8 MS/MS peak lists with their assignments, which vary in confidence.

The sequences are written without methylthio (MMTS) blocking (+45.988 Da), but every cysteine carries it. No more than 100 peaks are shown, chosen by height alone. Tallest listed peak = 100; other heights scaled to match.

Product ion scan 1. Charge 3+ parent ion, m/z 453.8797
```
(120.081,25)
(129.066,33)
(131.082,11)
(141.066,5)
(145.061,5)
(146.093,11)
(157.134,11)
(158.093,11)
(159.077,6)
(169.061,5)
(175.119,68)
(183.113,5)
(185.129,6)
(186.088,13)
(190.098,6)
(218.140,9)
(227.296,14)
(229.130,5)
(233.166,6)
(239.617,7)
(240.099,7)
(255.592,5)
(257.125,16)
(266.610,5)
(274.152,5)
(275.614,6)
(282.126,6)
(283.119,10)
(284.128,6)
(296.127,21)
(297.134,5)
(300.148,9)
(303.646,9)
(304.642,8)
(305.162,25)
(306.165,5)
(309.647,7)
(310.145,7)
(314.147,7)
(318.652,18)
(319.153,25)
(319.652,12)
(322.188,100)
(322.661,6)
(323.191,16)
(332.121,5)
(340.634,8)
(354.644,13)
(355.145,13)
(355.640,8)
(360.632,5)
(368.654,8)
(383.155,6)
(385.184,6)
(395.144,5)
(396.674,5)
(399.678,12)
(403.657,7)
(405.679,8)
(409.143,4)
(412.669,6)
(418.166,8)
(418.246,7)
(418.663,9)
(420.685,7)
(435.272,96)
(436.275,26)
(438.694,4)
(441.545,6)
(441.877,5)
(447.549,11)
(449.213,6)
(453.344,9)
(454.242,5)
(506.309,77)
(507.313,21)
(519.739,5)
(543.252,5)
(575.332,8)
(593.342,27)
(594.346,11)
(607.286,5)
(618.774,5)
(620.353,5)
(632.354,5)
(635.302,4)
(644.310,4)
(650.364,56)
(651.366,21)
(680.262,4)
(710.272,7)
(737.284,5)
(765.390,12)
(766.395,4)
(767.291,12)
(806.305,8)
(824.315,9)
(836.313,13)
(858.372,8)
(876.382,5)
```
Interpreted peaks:
120.081,imm(F)
129.066,b2
131.082,int(SA-CO)
141.066,int(SA-H2O)
145.061,int(GS)
157.134,int(AL-CO)
158.093,y1-NH3
159.077,int(SA)
175.119,y1
185.129,int(AL)
186.088,int(GQ)
218.140,y3^2
229.130,a3
240.099,b3-NH3
257.125,b3
305.162,y2-NH3
306.165,y2-NH3 isotope
314.147,int(GQQ)
322.188,y2
323.191,y2 isotope
385.184,b4
418.246,y3-NH3
435.272,y3
436.275,y3 isotope
438.694,y8^2
506.309,y4
507.313,y4 isotope
543.252,y10-H2O^2
575.332,y5-H2O
593.342,y5
594.346,y5 isotope
607.286,y11-H2O^2
632.354,y6-H2O
650.364,y6
651.366,y6 isotope
710.272,b7
767.291,b8
836.313,b9-H2O
858.372,y8-H2O
876.382,y8
Call: AGQQVSDGSALFR with an aluminium ion in place of three protons (+23.958 Da) (unlocalised) (90%)

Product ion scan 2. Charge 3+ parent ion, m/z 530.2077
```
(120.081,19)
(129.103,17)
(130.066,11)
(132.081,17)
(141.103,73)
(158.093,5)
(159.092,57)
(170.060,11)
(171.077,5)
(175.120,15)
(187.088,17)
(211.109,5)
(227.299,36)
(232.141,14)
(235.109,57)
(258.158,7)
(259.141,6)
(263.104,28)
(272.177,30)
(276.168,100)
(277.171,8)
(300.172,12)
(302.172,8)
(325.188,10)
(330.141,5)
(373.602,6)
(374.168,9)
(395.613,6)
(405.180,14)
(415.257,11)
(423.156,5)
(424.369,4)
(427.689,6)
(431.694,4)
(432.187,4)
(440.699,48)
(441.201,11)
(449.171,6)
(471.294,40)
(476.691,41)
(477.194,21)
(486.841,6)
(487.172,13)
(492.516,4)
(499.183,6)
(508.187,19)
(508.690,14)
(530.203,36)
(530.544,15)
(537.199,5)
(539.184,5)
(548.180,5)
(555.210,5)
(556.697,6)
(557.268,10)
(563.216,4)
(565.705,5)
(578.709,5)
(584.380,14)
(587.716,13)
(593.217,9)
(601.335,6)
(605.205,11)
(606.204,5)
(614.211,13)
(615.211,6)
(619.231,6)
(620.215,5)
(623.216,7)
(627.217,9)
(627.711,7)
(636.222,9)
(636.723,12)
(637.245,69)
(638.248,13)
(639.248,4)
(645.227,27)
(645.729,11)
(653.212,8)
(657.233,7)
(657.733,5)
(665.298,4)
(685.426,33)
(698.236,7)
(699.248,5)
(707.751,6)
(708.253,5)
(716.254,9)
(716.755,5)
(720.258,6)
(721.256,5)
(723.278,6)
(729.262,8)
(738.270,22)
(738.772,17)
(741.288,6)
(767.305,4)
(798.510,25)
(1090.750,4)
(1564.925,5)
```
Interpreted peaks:
158.093,y1-NH3
159.092,imm(W)
175.120,y1
258.158,y2-H2O
259.141,y2-NH3
272.177,a2
276.168,y2
277.171,y2 isotope
300.172,b2
374.168,y3-NH3
395.613,y6^2
423.156,int(GVID[+37.9469])
492.516,y12^3
578.709,y10-H2O^2
587.716,y10^2
619.231,y5-H2O
620.215,y5-NH3
636.222,y11-H2O^2
636.723,y11-H2O^2 isotope
637.245,y5
638.248,y5 isotope
639.248,y5 2nd isotope
645.227,y11^2
645.729,y11^2 isotope
729.262,y12-H2O^2
738.270,y12^2
738.772,y12^2 isotope
Call: LWDDGVIDPCDTR with a calcium ion in place of two protons (+37.947 Da) (unlocalised) (90%)

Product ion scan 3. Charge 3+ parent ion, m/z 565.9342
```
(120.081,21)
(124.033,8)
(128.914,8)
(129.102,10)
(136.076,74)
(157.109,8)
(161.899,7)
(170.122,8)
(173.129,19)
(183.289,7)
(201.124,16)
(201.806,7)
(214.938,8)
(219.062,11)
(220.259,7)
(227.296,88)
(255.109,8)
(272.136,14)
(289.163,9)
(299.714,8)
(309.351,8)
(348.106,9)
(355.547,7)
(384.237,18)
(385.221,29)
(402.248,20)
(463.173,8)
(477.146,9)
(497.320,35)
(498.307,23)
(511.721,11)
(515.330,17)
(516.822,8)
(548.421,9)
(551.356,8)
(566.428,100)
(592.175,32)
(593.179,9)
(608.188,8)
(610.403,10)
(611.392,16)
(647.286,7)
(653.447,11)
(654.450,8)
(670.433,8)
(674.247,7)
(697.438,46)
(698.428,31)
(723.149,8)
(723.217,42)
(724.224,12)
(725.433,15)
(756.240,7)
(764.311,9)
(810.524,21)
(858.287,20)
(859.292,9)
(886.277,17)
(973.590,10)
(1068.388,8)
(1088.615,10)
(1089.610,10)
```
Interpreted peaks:
136.076,imm(Y)
157.109,y1-H2O
272.136,y2-NH3
289.163,y2
348.106,int(PCT)
384.237,y3-H2O
385.221,y3-NH3
402.248,y3
477.146,int(PCTE)
497.320,y4-H2O
498.307,y4-NH3
515.330,y4
592.175,int(PCTED)
593.179,int(PCTED) isotope
608.188,b5
611.392,y5-NH3
697.438,y6
723.217,b6
724.224,b6 isotope
810.524,y7
858.287,a7
859.292,a7 isotope
886.277,b7
973.590,y8
1068.388,b9
1088.615,y9
1089.610,y9 isotope
Call: MPCTEDYLS[-18.0106]LILNR (60%)

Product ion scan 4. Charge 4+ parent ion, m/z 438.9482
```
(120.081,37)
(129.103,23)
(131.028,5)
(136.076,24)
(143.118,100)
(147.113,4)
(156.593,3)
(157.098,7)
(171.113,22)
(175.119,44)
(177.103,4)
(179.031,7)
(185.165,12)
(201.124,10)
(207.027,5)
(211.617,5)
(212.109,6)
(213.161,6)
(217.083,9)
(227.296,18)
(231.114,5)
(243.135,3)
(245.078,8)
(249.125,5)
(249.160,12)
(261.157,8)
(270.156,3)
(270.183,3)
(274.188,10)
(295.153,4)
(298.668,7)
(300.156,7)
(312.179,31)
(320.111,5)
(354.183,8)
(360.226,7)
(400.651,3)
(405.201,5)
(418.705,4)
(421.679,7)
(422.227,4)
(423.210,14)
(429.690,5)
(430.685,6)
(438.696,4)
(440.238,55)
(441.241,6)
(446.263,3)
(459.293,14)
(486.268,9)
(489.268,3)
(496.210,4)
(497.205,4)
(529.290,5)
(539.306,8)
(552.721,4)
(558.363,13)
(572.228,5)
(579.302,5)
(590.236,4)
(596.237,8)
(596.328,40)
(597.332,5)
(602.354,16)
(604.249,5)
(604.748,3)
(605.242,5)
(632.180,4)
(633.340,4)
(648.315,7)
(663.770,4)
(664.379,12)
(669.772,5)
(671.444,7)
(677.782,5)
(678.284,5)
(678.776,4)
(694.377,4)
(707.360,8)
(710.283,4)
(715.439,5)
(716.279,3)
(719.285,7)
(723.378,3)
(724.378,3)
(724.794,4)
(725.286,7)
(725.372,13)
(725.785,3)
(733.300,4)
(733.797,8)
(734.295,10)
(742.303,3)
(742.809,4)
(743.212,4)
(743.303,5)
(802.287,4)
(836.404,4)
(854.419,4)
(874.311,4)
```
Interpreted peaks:
120.081,imm(F)
129.103,a2
156.593,y2^2
157.098,b2
175.119,y1
212.109,y3-NH3^2
270.156,y4^2
270.183,b3
295.153,y2-NH3
298.668,y5^2
300.156,int(GIE)
312.179,y2
354.183,y6-H2O^2
418.705,y7-H2O^2
422.227,y3-H2O
423.210,y3-NH3
496.210,y8^2
539.306,y4
579.302,y5-NH3
596.328,y5
597.332,y5 isotope
604.249,y10^2
604.748,y10^2 isotope
677.782,y11^2
678.284,y11^2 isotope
707.360,y6-H2O
725.372,y6
733.300,y12-H2O^2
733.797,y12-NH3^2
734.295,y12-NH3^2 isotope
742.303,y12^2
742.809,y12^2 isotope
836.404,y7-H2O
854.419,y7
Call: VGIEFSEDEEGVQHR with a sodium ion in place of a proton (+21.982 Da) (unlocalised) (90%)

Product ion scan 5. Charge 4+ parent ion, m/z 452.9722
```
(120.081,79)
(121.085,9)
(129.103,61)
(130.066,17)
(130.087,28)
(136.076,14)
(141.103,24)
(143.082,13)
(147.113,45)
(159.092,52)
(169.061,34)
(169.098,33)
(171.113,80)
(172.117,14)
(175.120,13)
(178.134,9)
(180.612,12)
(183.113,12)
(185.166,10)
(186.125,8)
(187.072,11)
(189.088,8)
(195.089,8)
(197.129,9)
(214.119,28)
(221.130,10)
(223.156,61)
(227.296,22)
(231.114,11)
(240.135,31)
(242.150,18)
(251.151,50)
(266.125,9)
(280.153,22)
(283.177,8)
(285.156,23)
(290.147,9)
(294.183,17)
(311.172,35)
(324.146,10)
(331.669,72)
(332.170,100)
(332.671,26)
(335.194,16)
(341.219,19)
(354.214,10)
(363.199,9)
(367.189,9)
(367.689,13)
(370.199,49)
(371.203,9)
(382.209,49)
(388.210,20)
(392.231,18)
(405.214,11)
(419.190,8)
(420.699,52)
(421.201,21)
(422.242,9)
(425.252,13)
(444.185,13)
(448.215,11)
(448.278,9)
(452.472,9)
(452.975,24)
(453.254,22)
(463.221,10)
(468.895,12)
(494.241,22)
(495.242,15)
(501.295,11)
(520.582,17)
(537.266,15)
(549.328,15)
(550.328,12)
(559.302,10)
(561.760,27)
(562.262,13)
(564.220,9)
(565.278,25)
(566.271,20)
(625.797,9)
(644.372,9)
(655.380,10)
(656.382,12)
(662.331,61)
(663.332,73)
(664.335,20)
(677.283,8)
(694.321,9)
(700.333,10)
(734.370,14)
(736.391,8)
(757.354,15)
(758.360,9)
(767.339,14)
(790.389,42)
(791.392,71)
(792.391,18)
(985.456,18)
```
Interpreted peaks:
120.081,imm(F)
121.085,imm(F) isotope
129.103,y1-H2O
130.087,y1-NH3
147.113,y1
159.092,imm(W)
223.156,a2
251.151,b2
280.153,y4^2
294.183,y2
370.199,b3-H2O
371.203,b3-H2O isotope
388.210,b3
405.214,y3-NH3
422.242,y3
452.975,prec^4
463.221,b11^3
501.295,b4
559.302,y4
561.760,y9^2
562.262,y9^2 isotope
625.797,b10^2
694.321,b11^2
985.456,y8
Call: HIHIWHGSEH[+15.9949]HQFK (65%)

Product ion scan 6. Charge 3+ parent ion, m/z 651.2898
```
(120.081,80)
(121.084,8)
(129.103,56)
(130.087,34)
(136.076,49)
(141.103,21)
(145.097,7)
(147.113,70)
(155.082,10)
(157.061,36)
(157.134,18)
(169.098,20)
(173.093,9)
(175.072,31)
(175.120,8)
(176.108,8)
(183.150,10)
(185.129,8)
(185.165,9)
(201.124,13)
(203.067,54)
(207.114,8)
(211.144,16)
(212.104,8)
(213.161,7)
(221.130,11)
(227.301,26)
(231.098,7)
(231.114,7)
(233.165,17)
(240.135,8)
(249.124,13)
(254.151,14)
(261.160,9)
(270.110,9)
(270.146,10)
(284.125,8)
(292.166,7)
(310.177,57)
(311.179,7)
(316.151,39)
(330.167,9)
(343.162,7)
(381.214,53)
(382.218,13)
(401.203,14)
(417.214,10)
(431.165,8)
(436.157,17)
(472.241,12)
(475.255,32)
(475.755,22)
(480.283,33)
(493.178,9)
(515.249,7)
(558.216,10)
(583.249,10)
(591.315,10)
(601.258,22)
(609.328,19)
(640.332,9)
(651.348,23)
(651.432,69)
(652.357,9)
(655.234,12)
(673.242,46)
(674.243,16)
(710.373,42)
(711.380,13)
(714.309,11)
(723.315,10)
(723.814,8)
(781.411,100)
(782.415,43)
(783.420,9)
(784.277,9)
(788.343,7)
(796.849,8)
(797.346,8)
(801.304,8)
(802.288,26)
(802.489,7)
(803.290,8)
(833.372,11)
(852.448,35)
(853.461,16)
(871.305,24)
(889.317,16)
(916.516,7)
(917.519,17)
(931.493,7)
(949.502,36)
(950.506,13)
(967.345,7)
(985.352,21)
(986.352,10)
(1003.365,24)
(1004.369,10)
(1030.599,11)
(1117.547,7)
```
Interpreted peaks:
120.081,imm(F)
121.084,imm(F) isotope
129.103,y1-H2O
130.087,y1-NH3
136.076,imm(Y)
141.103,int(PA-CO)
145.097,int(AT-CO)
147.113,y1
155.082,int(AT-H2O)
169.098,int(PA)
173.093,int(AT)
175.072,a2
203.067,b2
212.104,int(NP)
231.098,int(TE)
233.165,int(LF-CO)
240.135,int(PAA)
261.160,int(LF)
292.166,y2-H2O
310.177,y2
311.179,y2 isotope
316.151,b3
330.167,int(TEV)
381.214,y3
382.218,y3 isotope
401.203,int(ATEV)
475.255,y9^2
475.755,y9^2 isotope
480.283,y4
591.315,y5-H2O
609.328,y5
655.234,b6-H2O
673.242,b6
674.243,b6 isotope
710.373,y6
711.380,y6 isotope
781.411,y7
782.415,y7 isotope
783.420,y7 2nd isotope
784.277,b7-H2O
802.288,b7
803.290,b7 isotope
852.448,y8
871.305,b8-H2O
889.317,b8
931.493,y9-H2O
949.502,y9
950.506,y9 isotope
985.352,b9-H2O
986.352,b9-H2O isotope
1003.365,b9
1004.369,b9 isotope
Call: SDLFADESNPAATEVAYK with an aluminium ion in place of three protons (+23.958 Da); the site is not settled (90%)

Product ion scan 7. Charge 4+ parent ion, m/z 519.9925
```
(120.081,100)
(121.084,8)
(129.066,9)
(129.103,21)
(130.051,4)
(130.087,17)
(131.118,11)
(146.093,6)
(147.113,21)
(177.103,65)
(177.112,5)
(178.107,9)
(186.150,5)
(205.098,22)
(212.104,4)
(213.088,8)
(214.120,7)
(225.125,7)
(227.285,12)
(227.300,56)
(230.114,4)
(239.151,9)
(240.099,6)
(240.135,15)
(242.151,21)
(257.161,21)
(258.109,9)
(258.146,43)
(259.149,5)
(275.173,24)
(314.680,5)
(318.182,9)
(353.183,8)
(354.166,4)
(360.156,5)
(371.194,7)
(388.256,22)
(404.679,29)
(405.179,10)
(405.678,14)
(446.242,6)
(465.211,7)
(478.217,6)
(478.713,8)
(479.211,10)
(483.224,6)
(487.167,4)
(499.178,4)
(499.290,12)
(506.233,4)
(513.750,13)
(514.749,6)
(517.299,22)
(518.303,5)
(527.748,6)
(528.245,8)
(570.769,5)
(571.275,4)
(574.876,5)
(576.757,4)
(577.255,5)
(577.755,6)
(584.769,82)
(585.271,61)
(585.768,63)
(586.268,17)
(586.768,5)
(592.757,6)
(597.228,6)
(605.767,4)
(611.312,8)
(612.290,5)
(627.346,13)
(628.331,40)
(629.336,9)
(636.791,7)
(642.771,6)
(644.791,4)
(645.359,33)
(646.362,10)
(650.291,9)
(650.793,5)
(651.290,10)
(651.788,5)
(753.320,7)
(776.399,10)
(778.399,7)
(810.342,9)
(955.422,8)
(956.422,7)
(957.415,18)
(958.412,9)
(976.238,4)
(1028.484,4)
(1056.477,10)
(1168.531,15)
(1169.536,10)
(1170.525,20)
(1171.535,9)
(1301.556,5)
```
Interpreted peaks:
120.081,imm(F)
121.084,imm(F) isotope
129.103,y1-H2O
130.087,y1-NH3
147.113,y1
177.103,a2
178.107,a2 isotope
205.098,b2
214.120,int(VN)
230.114,int(QE-CO)
240.099,int(QE-H2O)
242.151,int(LQ)
257.161,y2-H2O
258.109,int(QE)
258.146,y2-NH3
259.149,y2-NH3 isotope
275.173,y2
318.182,b3
353.183,int(QEI-H2O)
371.194,int(QEI)
388.256,y3
446.242,b4
499.290,y4-H2O
517.299,y4
518.303,y4 isotope
597.228,int(PD[+23.9581]FVN)
627.346,y5-H2O
628.331,y5-NH3
629.336,y5-NH3 isotope
645.359,y5
646.362,y5 isotope
776.399,y6
810.342,b7
957.415,b8
958.412,b8 isotope
1028.484,a9
1056.477,b9
1170.525,b10
1171.535,b10 isotope
1301.556,b11
Call: GFLQQPDFVNMMQEIQK with an aluminium ion in place of three protons (+23.958 Da); the site is not settled (90%)

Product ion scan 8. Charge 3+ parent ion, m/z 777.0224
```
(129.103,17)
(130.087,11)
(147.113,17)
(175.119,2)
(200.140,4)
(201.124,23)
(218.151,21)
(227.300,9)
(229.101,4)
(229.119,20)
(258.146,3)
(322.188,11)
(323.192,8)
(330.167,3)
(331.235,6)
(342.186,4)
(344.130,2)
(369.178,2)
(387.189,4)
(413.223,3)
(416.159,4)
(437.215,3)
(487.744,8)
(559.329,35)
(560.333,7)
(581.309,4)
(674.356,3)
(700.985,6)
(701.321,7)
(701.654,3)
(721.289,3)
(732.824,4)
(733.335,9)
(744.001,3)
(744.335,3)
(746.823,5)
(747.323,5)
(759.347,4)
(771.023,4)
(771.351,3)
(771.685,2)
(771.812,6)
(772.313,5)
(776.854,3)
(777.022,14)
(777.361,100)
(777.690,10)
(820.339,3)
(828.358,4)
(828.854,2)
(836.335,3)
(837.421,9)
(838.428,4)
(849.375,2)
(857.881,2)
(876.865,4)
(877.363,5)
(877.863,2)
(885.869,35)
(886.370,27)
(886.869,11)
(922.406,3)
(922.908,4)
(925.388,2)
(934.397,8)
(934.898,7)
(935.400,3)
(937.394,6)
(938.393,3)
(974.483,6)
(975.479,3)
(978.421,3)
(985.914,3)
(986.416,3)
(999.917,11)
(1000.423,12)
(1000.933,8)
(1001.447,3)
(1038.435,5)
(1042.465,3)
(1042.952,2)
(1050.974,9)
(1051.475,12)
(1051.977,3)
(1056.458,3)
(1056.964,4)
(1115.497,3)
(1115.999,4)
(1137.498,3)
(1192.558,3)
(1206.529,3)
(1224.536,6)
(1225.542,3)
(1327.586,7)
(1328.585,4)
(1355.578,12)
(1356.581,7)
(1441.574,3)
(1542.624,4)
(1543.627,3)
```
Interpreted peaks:
129.103,y1-H2O
130.087,y1-NH3
147.113,y1
200.140,y2-H2O
201.124,a2
218.151,y2
229.101,int(PM)
229.119,b2
258.146,int(TGV)
330.167,b3
331.235,y3
342.186,int(PMI)
344.130,int(DPM)
369.178,b4-H2O
387.189,b4
413.223,int(PMIA)
416.159,int(HYD)
487.744,y8^2
559.329,y5
560.333,y5 isotope
674.356,y6
700.985,y19^3
701.321,y19^3 isotope
701.654,y19^3 2nd isotope
744.001,y20^3
744.335,y20^3 isotope
746.823,b14^2
747.323,b14^2 isotope
771.023,prec-H2O^3
771.351,prec-H2O^3 isotope
771.685,prec-H2O^3 2nd isotope
777.022,prec^3
828.358,b15^2
828.854,b15^2 isotope
837.421,y7
838.428,y7 isotope
849.375,y15-NH3^2
857.881,y15^2
876.865,b16-H2O^2
877.363,b16-NH3^2
877.863,b16-NH3^2 isotope
885.869,b16^2
886.370,b16^2 isotope
886.869,b16^2 2nd isotope
922.406,y16^2
922.908,y16^2 isotope
925.388,b17-H2O^2
934.397,b17^2
934.898,b17^2 isotope
935.400,b17^2 2nd isotope
937.394,b9
938.393,b9 isotope
974.483,y8
975.479,y8 isotope
999.917,b18^2
1000.423,b18^2 isotope
1000.933,b18^2 2nd isotope
1038.435,b10
1042.465,y19-NH3^2
1050.974,y19^2
1051.475,y19^2 isotope
1051.977,y19^2 2nd isotope
1056.458,b19^2
1056.964,b19^2 isotope
1115.497,y20^2
1115.999,y20^2 isotope
1137.498,b11
1192.558,y10
1206.529,b12-H2O
1224.536,b12
1225.542,b12 isotope
1327.586,a13
1328.585,a13 isotope
1355.578,b13
1356.581,b13 isotope
Call: VETGVEQGDTVSMHYDPMIAK with a sodium ion in place of a proton (+21.982 Da) (unlocalised) (90%)

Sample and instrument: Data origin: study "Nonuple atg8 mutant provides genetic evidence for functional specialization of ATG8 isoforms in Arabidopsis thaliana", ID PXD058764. Organism: Arabidopsis thaliana. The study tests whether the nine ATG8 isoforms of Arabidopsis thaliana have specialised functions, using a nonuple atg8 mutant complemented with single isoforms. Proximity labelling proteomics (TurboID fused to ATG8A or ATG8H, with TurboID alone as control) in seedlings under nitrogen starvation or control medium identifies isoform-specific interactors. Conditions of this sample: strain: Col-0; material: seedlings, 7-day-old; extract: streptavidin pull-down of biotinylated proteins, on-bead trypsin digest. Digestion: trypsin. The measurements used Orbitrap Exploris 480 as the mass spectrometer and HCD for fragmentation.